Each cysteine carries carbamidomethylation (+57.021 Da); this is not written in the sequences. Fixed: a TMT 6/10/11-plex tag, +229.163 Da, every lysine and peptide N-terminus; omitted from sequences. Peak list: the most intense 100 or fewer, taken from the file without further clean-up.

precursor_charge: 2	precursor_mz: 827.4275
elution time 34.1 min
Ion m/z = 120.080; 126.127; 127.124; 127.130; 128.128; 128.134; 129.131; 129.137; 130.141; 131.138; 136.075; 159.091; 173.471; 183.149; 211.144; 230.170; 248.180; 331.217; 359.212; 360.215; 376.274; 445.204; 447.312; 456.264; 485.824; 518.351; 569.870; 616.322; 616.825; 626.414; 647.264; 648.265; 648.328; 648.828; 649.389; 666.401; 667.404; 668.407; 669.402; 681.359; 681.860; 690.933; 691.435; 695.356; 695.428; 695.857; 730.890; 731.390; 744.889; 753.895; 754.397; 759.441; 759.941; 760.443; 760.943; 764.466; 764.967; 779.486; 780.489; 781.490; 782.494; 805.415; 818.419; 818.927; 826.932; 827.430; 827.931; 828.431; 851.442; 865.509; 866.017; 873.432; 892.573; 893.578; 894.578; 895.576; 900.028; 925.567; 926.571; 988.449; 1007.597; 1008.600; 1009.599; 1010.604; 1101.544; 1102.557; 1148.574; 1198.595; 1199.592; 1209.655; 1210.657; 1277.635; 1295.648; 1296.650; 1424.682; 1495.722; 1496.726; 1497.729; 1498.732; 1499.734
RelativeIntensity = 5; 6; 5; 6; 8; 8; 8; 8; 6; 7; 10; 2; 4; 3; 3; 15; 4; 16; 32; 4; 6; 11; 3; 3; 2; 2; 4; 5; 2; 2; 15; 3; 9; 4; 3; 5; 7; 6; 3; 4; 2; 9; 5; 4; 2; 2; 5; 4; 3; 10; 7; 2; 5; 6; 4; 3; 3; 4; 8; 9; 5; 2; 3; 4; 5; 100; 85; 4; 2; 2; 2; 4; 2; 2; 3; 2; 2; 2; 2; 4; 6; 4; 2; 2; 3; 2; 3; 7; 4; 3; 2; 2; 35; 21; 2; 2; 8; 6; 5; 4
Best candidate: not identified

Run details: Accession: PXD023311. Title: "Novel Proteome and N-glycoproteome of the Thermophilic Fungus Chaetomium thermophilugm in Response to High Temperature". The sample was prepared from Thermochaetoides thermophila. Sample details: strain: CGMCC 3.17990; material: mycelium; medium: CCM medium; time: 3 days growth; temperature: 30, 50 and 55 °C mixed in one TMT set; fraction: 7. The protein sample was treated with trypsin for digestion. The measurements used Q Exactive Plus as the mass spectrometer and HCD for fragmentation.